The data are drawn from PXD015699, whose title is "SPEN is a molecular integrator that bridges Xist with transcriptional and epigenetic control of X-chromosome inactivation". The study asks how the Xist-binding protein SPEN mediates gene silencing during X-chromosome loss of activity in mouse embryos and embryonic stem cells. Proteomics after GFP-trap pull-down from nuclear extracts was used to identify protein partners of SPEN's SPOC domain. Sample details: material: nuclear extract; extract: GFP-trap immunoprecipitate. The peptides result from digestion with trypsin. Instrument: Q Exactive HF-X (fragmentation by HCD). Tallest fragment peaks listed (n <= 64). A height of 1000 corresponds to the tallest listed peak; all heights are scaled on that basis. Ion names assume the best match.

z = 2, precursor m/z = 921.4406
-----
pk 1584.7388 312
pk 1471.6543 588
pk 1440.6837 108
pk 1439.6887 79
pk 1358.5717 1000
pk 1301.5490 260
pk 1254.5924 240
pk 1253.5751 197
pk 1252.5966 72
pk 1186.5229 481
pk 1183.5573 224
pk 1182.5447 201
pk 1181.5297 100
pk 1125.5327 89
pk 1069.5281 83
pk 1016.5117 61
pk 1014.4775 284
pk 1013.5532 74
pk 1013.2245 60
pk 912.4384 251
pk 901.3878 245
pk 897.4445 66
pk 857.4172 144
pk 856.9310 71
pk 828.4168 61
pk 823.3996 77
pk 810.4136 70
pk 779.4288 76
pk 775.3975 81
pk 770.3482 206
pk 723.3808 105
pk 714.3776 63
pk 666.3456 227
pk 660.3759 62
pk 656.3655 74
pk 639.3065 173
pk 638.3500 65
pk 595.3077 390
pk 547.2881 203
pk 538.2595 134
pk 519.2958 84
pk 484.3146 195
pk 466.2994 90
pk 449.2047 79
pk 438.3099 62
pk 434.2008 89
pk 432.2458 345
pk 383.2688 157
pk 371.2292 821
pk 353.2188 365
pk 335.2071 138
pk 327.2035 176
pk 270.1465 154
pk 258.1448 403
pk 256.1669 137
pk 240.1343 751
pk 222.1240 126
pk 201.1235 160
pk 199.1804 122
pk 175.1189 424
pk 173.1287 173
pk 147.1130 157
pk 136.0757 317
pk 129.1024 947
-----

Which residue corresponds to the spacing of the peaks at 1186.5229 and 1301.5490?
They sit 115.0261 apart, and that matches aspartate (D) (residue mass 115.0269).

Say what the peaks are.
{"175.1189": "y1", "538.2595": "y4", "639.3065": "y5", "770.3482": "y6", "901.3878": "y7", "1014.4775": "y8", "1186.5229": "y10", "1301.5490": "y11", "1358.5717": "y12", "1471.6543": "y13", "1584.7388": "y14", "856.9310": "y15²⁺", "258.1448": "b2", "371.2292": "b3", "484.3146": "b4", "656.3655": "b6", "828.4168": "b8", "434.2008": "y3-NH3", "240.1343": "b2-H2O", "353.2188": "b3-H2O", "466.2994": "b4-H2O", "638.3500": "b6-H2O", "912.4384": "prec-H2O²⁺"}

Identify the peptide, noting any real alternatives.
EKLLGDGDLMMTSFER
Probability correct: 0.99

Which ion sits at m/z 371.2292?
m/z: 371.2292 | Ion: b3 | Description: the first 3 residues (EKL), charge 1+

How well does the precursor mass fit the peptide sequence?
The calculated m/z equals 921.4422; accordingly, the error equals -1.8 ppm.

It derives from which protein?
Ankyrin repeat domain-containing protein 11 (Ankrd11, E9Q4F7), residues 1560 to 1575.

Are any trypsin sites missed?
Count: 1. Location: after K2.